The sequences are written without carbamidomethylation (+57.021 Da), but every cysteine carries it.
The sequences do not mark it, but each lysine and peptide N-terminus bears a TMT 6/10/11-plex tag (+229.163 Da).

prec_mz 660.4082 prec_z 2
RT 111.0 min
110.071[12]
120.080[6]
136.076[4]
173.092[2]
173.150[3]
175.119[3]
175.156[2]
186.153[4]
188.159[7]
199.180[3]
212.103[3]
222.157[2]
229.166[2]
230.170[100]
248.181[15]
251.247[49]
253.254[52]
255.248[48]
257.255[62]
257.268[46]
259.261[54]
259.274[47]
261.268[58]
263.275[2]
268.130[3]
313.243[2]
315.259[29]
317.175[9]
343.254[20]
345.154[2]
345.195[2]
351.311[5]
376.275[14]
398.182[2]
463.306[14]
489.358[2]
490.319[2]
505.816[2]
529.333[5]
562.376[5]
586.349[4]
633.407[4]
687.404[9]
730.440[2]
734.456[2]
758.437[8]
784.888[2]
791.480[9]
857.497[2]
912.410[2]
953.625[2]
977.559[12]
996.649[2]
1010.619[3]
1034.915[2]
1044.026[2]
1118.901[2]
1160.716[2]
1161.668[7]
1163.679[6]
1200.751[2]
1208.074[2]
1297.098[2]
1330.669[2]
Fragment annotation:
y1	376.275
y2	463.306
y3	562.376
y4	633.407
y5	734.456
y6	791.480
y7	977.559
b1	343.254
b2	529.333
b3	586.349
b4	687.404
b5	758.437
b6	857.497
a1	315.259
a5	730.440
whole tag	230.170
Call: IWGTAVSK
Assignment confidence: near certain
Not ruled out: none found
Calculated monoisotopic mass: 1318.8015 Da
Mass error: +0.3 ppm
Matched intensity: 30%
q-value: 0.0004
Protein: Cytochrome c oxidase assembly factor 3 mitochondrial coiled-coil domain-containing protein (MGAL_10B022620, A0A8B6F180)
Precursor neutral mass: 1318.802 Da

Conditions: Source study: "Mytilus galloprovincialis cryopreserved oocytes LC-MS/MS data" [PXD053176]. The sample derives from Mytilus galloprovincialis. Protein extraction, acetone precipitation, TCEP reduction, iodoacetamide alkylation, trypsin digestion, TMT10plex labelling, multiplexing and pre-fractionation into 8 fractions; LC-ESI-MS/MS on an LTQ Orbitrap Elite. Sample details: material: oocytes; multiplexed conditions: seawater control, DMSO 1.5 M, ethylene glycol 1.5 M, each cryoprotectant with flash freezing or monitored slow freezing; fraction: 8. Digested with trypsin. Measured on LTQ Orbitrap Elite.